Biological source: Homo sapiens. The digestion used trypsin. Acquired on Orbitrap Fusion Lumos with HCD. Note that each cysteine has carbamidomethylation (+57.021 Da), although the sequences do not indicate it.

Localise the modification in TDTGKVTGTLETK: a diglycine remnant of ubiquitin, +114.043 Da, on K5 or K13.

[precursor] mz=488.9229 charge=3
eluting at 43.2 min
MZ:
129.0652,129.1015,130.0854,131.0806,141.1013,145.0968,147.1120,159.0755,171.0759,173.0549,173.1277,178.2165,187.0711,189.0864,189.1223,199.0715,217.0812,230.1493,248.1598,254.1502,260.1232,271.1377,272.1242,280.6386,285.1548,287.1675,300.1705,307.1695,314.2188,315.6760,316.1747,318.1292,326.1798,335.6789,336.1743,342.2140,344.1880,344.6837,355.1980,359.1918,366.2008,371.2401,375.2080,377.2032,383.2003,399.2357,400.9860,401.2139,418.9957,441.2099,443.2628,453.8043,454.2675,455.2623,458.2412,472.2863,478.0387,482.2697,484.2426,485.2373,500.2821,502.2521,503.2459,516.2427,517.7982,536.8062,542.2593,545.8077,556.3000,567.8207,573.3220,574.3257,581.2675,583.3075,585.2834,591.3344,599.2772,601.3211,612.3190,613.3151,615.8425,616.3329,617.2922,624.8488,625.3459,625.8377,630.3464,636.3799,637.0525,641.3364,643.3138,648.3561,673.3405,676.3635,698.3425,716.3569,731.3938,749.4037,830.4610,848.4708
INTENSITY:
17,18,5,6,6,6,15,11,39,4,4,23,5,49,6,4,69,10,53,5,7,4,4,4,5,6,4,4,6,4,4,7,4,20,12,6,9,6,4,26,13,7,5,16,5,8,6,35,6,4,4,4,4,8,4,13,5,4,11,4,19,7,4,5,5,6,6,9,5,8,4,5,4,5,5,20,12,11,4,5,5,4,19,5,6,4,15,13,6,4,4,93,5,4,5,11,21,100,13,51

Supporting ion data: y2 at 248.1598, y6 at 648.3561 and y7 at 749.4037. Fit: K5, not K13. site: K5 | peptide: TDTGK[GG]VTGTLETK.

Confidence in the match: 99%
Annotated peaks:
- y1, 147.1120
- y2, 248.1598
- y3, 377.2032
- y5, 591.3344
- y6, 648.3561
- y7, 749.4037
- y7(2+), 375.2080
- y8, 848.4708
- y9(2+), 545.8077
- y11(2+), 624.8488
- b2, 217.0812
- b3, 318.1292
- b5, 617.2922
- b6, 716.3569
- y1-H2O, 129.1015
- y1-NH3, 130.0854
- y2-H2O, 230.1493
- y3-H2O, 359.1918
- y5-H2O, 573.3220
- y5-H2O(2+), 287.1675
- y6-H2O, 630.3464
- y6-H2O(2+), 315.6760
- y7-H2O, 731.3938
- y7-H2O(2+), 366.2008
- y8-H2O, 830.4610
- y9-H2O(2+), 536.8062
- y11-H2O(2+), 615.8425
- y11-NH3(2+), 616.3329
- b2-H2O, 199.0715
- b5-H2O, 599.2772
- b6-H2O, 698.3425
- a2, 189.0864
- internal TG-CO, 131.0806
- internal TG, 159.0755
- internal TGT, 260.1232
- internal K[GG]V-CO, 314.2188
- internal K[GG]V, 342.2140
- internal TGK[GG]-H2O, 383.2003
- internal GK[GG]V, 399.2357
- internal TGK[GG], 401.2139
- internal K[GG]VT, 443.2628
- internal TGK[GG]V, 500.2821
- internal DTGK[GG], 516.2427
- y11(2+) 13C, 625.3459